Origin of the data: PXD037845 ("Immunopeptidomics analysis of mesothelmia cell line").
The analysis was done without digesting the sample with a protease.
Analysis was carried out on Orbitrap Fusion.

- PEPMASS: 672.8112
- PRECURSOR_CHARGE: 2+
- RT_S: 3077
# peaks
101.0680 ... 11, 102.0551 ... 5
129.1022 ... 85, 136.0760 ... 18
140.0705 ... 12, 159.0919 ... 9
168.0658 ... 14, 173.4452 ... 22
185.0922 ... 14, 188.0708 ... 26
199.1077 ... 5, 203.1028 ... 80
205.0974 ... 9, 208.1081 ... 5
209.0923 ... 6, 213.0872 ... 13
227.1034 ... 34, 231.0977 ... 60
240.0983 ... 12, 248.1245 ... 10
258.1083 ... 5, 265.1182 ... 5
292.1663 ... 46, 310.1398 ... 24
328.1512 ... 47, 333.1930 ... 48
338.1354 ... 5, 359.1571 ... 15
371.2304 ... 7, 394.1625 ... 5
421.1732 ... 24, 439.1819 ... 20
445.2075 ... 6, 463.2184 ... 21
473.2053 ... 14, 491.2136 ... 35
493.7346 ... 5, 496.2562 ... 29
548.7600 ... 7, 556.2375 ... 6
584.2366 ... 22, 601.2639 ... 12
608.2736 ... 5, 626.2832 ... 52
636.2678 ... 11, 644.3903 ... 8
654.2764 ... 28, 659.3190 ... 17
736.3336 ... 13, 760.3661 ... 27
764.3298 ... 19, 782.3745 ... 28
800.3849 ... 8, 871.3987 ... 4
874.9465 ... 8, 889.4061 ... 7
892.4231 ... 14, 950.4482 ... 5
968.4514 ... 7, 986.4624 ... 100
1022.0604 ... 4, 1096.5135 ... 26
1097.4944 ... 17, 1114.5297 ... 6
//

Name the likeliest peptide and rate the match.
  TEQPETYYKW (high, 99%)

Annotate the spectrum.
m/z 986.4624: y(7)
m/z 203.1028: a(2)
m/z 231.0977: b(2)
m/z 333.1930: y(2)
m/z 328.1512: int. PET
m/z 292.1663: int. YK
m/z 491.2136: int. PETY
m/z 227.1034: int. PE
m/z 496.2562: y(3)
m/z 782.3745: int. PETYYK
m/z 654.2764: int. PETYY
m/z 760.3661: y(5)
m/z 1096.5135: y(8)-H2O
m/z 310.1398: int. PET-H2O
m/z 439.1819: b(4)-NH3
m/z 136.0760: Imm-Y
m/z 1097.4944: y(8)-NH3
m/z 659.3190: y(4)
m/z 359.1571: b(3)
m/z 213.0872: b(2)-H2O
m/z 240.0983: int. EQ-H2O
m/z 159.0919: Imm-W
m/z 205.0974: y(1)
m/z 548.7600: y(8)-H2O++
m/z 889.4061: y(6)
m/z 968.4514: y(7)-H2O
m/z 209.0923: int. PE-H2O
m/z 445.2075: y(6)++
m/z 1114.5297: y(8)
m/z 265.1182: int. TY
m/z 258.1083: int. EQ
m/z 102.0551: Imm-E
m/z 493.7346: y(7)++
m/z 394.1625: int. ETY
m/z 199.1077: int. PE-CO
m/z 871.3987: y(6)-H2O

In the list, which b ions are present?
b2 and b3.